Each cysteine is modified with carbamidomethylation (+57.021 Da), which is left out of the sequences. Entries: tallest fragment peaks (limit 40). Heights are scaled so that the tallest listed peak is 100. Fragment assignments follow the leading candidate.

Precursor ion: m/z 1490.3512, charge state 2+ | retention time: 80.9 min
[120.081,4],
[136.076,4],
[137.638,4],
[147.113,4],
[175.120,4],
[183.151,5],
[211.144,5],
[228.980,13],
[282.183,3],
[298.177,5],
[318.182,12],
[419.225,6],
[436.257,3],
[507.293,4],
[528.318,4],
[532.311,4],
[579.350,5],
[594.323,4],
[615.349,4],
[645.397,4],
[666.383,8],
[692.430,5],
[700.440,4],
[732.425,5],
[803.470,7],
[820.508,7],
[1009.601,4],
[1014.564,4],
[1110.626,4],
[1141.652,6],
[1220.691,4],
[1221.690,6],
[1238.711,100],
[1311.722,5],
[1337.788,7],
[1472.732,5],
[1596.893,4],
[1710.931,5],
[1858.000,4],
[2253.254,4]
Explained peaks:
| m/z | ion |
|---|---|
| 147.113 | y1 |
| 419.225 | y4 |
| 532.311 | y5 |
| 645.397 | y6 |
| 732.425 | y7 |
| 803.470 | y8 |
| 1141.652 | y11 |
| 1238.711 | y12 |
| 1337.788 | y13 |
| 1596.893 | y16 |
| 1710.931 | y17 |
| 1858.000 | y18 |
| 318.182 | b3 |
| 528.318 | b5 |
| 1009.601 | b10 |
| 1220.691 | y12-H2O |
| 1221.690 | y12-NH3 |
| 183.151 | internal LP-CO |
| 211.144 | internal LP |
| 282.183 | internal PAI |
| 298.177 | internal PLS |
| 436.257 | internal PPQI |
| 507.293 | internal PPQIA |
| 579.350 | internal PLSPAI |
| 594.323 | internal PPQIAS |
| 120.081 | imm F |
Best hit: FGLLPLSPAILFNSTAVPPQIASLLSQGK - near certain
Mods: none | Precursor error: +1.1 ppm | Share of listed intensity explained: 75% | Backbone bonds with an ion: 15 of 28

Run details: Recorded for this sample: organism: Metallosphaera javensis and Candidatus Micrarchaeota ARM-1; material: whole cells; treatment: co-culture with symbiont ARM-1. Proteolytic enzyme: trypsin. Acquisition details: instrument Orbitrap Exploris 480, fragmentation HCD.